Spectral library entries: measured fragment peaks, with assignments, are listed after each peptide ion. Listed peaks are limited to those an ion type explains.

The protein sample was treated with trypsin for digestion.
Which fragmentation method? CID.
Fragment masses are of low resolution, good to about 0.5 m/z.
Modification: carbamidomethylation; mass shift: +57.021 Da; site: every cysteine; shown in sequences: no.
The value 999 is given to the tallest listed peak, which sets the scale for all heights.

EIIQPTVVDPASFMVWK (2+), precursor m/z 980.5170
333.1 67 y2
338.0 82 b3-H2O
466.1 66 b4-H2O
484.2 155 b4
738.8 444 y13++
753.2 49 a7
763.1 121 b7-H2O
763.9 73 b7-H2O 13C
781.2 202 b7
782.2 93 b7 13C
797.1 66 y6
802.9 457 y14++
859.4 153 y15++
863.3 72 b8-NH3
880.3 198 b8
881.2 61 b8 13C
965.2 261 y8
966.2 144 y8 13C
995.2 51 b9
1080.1 335 y9
1081.1 285 y9 13C
1179.2 509 y10
1180.3 421 y10 13C
1278.2 96 y11
1279.2 63 y11 13C
1459.3 54 y13-NH3
1476.4 999 y13
1477.3 981 y13 13C
1604.4 56 y14
Certainty: 99%

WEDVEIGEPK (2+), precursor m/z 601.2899
244.2 249 y2
288.1 124 a2
316.0 280 b2
355.0 158 y3-H2O
373.1 210 y3
430.1 269 y4
431.1 194 b3
502.1 103 a4
530.1 137 b4
543.0 326 y5
544.2 156 y5 13C
591.8 999 prec-H2O++
659.1 89 b5
672.1 248 y6
771.3 157 y7
772.2 222 b6
886.2 953 y8
887.1 515 y8 13C
Certainty: 99%

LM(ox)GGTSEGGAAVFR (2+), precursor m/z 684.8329
261.1 144 b2
322.1 353 y2
404.0 111 y3-NH3 or y8++
421.0 110 y3
492.0 315 y4
545.2 221 y5-H2O or b6-H2O
563.2 158 y5
620.1 343 y6
628.3 476 y13++
674.1 206 b7-H2O
675.5 999 prec-H2O++
677.1 549 y7
678.0 256 y7 13C
806.2 228 y8 or b9
893.4 288 y9
894.2 173 y9 13C
1108.3 676 y12
Certainty: 99%